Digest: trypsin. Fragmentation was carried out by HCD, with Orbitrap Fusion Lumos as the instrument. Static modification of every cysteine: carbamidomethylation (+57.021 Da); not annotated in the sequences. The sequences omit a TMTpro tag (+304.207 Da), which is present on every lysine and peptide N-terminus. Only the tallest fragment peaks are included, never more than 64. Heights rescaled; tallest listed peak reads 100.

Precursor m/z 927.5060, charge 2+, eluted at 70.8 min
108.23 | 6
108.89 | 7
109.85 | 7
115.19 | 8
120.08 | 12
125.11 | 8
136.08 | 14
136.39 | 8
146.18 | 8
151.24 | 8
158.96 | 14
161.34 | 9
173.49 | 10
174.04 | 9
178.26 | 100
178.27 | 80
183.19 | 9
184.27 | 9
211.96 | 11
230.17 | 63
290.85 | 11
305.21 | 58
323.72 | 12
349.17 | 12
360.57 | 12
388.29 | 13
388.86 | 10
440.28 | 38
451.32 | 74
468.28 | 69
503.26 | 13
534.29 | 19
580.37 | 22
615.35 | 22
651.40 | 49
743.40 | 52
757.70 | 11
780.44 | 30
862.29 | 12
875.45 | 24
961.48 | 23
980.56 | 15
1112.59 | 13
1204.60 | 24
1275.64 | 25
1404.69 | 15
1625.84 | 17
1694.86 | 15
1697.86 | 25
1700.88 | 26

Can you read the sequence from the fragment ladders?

The precursor ion (m/z 927.5060, charge 2+) has a neutral mass of 1852.997 Da.

y ions in order from the C-terminus, measured from water plus a proton (19.018):
y1 451.32: +432.30 = K(+304.21)
y2 580.37: +129.05 = E
y3 651.40: +71.03 = A
y4 780.44: +129.04 = E
y6 980.56: +200.12 = a gap, perhaps L/I + S, or T + V
Taking the last y ion from MH+ leaves 873.44 = a gap that this step does not resolve

b series, N-terminal end first, starting from the mass of a proton (1.007):
b1 468.28: +467.27 = Y with the terminal +304.21
b2 615.35: +147.07 = F
b3 743.40: +128.05 = Q
b5 961.48: +218.08 = a gap, perhaps A + M(+15.99), or M + S

Between the cleavages of b 743.40 and y 980.56, by the precursor mass: 131.05 = M
Between the cleavages of b 961.48 and y 980.56, by the precursor mass: 87.03 = S
Between the cleavages of b 961.48 and y 780.44, by the precursor mass: 113.09 = L/I

This spectrum was matched to YFQMSLEAEK, which has a computed mass of 1852.989 Da. Telling L from I takes more than these masses.

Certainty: 99%
Annotated peaks: y1 (451.32); y2 (580.37); y3 (651.40); y4 (780.44); y6 (980.56); b1 (468.28); b2 (615.35); b3 (743.40); b5 (961.48); a1 (440.28); Imm-F (120.08); Imm-Y (136.08); tag ion (305.21)